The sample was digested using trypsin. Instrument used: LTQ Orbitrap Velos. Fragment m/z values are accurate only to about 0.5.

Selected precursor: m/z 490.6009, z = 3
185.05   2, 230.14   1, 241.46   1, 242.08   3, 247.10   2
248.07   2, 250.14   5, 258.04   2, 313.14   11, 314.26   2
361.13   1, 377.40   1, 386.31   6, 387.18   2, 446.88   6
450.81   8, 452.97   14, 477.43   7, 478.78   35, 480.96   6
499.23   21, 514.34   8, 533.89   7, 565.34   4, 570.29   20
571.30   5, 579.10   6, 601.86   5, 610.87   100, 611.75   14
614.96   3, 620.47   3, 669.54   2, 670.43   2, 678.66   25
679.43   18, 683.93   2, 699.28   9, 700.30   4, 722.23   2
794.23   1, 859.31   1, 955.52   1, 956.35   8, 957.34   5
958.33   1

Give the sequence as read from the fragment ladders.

With a charge of 3+, the precursor at m/z 490.6009 amounts to 1468.781 Da as a neutral molecule.

y-ion ladder, read starting at the C-terminus, from H2O plus a proton (19.018):
y? 185.05: +166.03 = a gap (residues unknown)
y? 242.08: +57.03 = G
y? 313.14: +71.06 = A
y? 499.23: +186.09 = W
y? 570.29: +71.06 = A
y? 699.28: +128.99 = E
y? 859.31: +160.03 = C(+57.02)
y? 956.35: +97.04 = P
From the last y ion to the whole peptide (MH+): 513.44 = a gap (residues unknown)

b-ion ladder, read starting at the N-terminus, from a single proton (1.007):
b? 250.14: +249.13 = a gap (residues unknown)
b? 386.31: +136.17 = a gap (residues unknown)
b? 514.34: +128.03 = K/Q

Reading, N- to C-terminus: [249.13][136.17](K/Q)PC[Carbamidomethyl]EAWAG[166.03] (unresolved stretches are given as masses).

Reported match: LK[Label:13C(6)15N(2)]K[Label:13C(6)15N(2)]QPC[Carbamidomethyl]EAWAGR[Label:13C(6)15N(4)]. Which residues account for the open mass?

LK[Label:13C(6)15N(2)] weighs 249.193, for the gap of 249.13.
K[Label:13C(6)15N(2)] weighs 136.109, for the gap of 136.17.
R[Label:13C(6)15N(4)] weighs 166.109, for the gap of 166.03.
Total: 1468.782 Da calculated, 1468.781 Da from the precursor.

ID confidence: almost certain, 99%
Fragment annotation:
185.05  y1+
242.08  y2+
250.14  b2+
313.14  y3+
386.31  b3+
387.18  b3+ isotope
450.81  b7++
452.97  y11+++
477.43  b8-H2O++
478.78  y8++
499.23  y4+
514.34  b4+
533.89  y9-H2O++
570.29  y5+
571.30  y5+ isotope
601.86  y10-H2O++
610.87  y10++
614.96  b10++
678.66  y11++
699.28  y6+
700.30  y6+ isotope
859.31  y7+
956.35  y8+
957.34  y8+ isotope